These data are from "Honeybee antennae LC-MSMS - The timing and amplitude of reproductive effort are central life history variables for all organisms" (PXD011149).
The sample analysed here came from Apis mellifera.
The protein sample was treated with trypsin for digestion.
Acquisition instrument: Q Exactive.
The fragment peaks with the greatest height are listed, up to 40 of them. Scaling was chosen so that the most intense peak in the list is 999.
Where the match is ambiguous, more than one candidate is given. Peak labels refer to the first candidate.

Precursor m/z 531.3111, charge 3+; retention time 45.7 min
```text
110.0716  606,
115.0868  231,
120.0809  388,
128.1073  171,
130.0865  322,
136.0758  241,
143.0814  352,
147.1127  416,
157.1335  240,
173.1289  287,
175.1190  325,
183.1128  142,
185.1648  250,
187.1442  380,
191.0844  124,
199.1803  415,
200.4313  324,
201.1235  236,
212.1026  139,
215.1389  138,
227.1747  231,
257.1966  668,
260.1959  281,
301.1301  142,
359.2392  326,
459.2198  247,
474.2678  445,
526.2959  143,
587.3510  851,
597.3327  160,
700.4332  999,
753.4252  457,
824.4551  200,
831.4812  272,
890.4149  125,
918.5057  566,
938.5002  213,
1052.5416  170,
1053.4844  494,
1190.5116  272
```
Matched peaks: y1 +K (147.1127); y2 +L (260.1959); y4 +HE (526.2959); y5 +A (597.3327); y7 +GV (753.4252); y8 +A (824.4551); y9 +N (938.5002); y10 +N (1052.5416); b2 +VT (201.1235); y1-17 (130.0865); b2-18 (183.1128); a2 (173.1289); Imm-H (110.0716)
Peptide: VTILINNAGVAHELK, confident, 99%
Modified residues: none; Calculated mass: 1590.9093 Da; Matched intensity: 28%; Bonds covered: 9 of 14; Organism: Apis mellifera; Measured neutral mass: 1590.911 Da
Probable co-eluting peptide: AASMLIDAIR, 2+, precursor 530.80. Ions: b2 (143.0814); y1 (175.1190); y3 (359.2392); y4 (474.2678); y5 (587.3510); y6 (700.4332); y8 (918.5057)